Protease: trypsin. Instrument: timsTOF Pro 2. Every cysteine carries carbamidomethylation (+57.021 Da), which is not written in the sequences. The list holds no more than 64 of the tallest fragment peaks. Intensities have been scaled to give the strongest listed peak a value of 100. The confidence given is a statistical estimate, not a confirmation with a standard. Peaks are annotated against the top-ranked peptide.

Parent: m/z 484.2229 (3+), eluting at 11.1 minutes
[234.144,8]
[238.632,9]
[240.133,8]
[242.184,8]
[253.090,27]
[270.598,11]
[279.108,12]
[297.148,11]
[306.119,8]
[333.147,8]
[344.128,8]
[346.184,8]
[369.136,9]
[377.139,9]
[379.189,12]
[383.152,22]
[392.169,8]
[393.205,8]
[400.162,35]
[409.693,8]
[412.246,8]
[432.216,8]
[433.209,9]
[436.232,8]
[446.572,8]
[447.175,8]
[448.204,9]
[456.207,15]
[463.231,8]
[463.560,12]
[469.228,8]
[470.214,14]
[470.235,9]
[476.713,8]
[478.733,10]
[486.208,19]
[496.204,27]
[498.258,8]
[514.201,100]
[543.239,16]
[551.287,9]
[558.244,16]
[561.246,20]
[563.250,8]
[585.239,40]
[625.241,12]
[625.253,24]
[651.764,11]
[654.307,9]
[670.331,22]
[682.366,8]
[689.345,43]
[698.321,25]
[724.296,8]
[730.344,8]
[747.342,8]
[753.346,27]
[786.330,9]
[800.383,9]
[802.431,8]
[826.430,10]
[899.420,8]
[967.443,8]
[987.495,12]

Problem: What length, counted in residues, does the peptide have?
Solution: Length: 12 residues.

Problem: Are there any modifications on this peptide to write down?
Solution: Yes. On the peptide: oxidation on M10.

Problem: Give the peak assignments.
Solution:
234.144	y_2
253.090	b_2
400.162	b_3
469.228	y_8^2+
486.208	a_4
496.204	y_4
514.201	b_4
561.246	y_5-64
585.239	b_5
625.253	y_5
670.331	a_6
689.345	y_6-64
698.321	b_6
753.346	y_6
802.431	y_7-64
826.430	b_7

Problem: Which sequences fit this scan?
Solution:
#1 HDFNALKEDM(ox)SK (near certain, 99%)

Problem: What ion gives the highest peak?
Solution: The ion b_4 accounts for m/z 514.201: the first 4 residues (HDFN), charge 1+.

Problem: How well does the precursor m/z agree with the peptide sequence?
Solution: The calculated m/z is 484.2259, so the error is -6.2 ppm.

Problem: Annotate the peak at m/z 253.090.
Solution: The ion b_2 gives the peak at m/z 253.090; it corresponds to the first 2 residues (HD), charge 1+.

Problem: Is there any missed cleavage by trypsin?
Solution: 1 skipped, after K7.